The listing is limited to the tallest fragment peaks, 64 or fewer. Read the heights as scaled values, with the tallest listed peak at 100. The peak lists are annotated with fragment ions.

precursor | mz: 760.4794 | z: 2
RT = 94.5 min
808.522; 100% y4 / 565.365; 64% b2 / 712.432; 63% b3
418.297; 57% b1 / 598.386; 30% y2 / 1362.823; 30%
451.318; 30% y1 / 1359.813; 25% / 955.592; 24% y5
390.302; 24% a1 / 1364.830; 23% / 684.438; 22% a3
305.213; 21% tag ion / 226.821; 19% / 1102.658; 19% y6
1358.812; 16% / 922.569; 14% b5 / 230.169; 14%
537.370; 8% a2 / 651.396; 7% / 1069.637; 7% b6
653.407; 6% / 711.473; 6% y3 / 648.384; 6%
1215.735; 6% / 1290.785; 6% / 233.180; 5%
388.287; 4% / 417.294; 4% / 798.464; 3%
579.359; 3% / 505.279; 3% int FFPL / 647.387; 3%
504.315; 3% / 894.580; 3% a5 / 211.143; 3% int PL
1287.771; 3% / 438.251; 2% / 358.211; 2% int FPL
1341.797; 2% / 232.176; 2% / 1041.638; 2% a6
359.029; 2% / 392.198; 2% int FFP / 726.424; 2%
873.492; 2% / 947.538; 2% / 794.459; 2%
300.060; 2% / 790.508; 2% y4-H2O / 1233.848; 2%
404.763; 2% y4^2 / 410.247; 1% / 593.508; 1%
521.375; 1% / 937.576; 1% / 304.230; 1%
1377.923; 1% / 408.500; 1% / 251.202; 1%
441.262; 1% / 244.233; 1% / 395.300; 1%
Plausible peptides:
- [TMTpro]-LFFPLFK[TMTpro] (99%)
PTMs: a TMTpro tag on the N-terminus and a TMTpro tag on K7
Chemical formula: C66[13C]14H120N10[15N]4O14
Calculated monoisotopic mass: 1518.9460 Da
Precursor neutral mass: 1518.944 Da

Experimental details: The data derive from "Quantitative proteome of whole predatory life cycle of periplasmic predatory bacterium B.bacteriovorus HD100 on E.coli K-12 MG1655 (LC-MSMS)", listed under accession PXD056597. This one is from Bdellovibrio bacteriovorus HD100. Protease: trypsin. Instrument of acquisition: Orbitrap Fusion Lumos.